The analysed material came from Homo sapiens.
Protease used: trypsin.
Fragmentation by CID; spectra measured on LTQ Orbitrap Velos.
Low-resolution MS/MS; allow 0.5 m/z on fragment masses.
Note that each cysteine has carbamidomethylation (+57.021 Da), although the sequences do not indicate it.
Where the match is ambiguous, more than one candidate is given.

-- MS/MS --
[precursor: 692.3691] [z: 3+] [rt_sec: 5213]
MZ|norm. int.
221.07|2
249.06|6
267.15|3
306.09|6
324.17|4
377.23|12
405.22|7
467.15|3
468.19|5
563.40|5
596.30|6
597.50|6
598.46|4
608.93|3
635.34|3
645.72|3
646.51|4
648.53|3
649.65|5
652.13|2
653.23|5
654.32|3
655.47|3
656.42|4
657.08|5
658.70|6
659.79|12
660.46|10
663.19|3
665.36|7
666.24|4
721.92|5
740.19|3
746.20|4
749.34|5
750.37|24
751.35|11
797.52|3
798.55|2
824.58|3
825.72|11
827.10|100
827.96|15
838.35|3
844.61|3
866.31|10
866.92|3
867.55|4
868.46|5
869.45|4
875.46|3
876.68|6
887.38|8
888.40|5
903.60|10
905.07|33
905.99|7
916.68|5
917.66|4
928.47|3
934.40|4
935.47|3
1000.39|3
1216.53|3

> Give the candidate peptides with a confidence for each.
EHGVPILISEIHPGQPADR[Label:13C(6)15N(4)]
Confidence: very high

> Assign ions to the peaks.
468.19 -> y4, 596.30 -> y5, 653.23 -> y6, 750.37 -> y7, 887.38 -> y8, 1000.39 -> y9, 377.23 -> y10³⁺, 1216.53 -> y11, 608.93 -> y11²⁺, 665.36 -> y12²⁺, 721.92 -> y13²⁺, 827.10 -> y15²⁺, 876.68 -> y16²⁺, 905.07 -> y17²⁺, 267.15 -> b2, 324.17 -> b3, 635.34 -> y6-H2O, 249.06 -> b2-H2O, 306.09 -> b3-H2O, 405.22 -> b4-H2O, 751.35 -> y7 13C

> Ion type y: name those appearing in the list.
y4, y5, y6, y7, y8, y9, y10, y11, y12, y13, y15, y16 and y17.

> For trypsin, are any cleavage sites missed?
No missed sites.

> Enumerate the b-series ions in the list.
b2 and b3.

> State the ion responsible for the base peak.
m/z 827.10, ion y15²⁺, the last 15 residues (PILISEIHPGQPADR), charge 2+.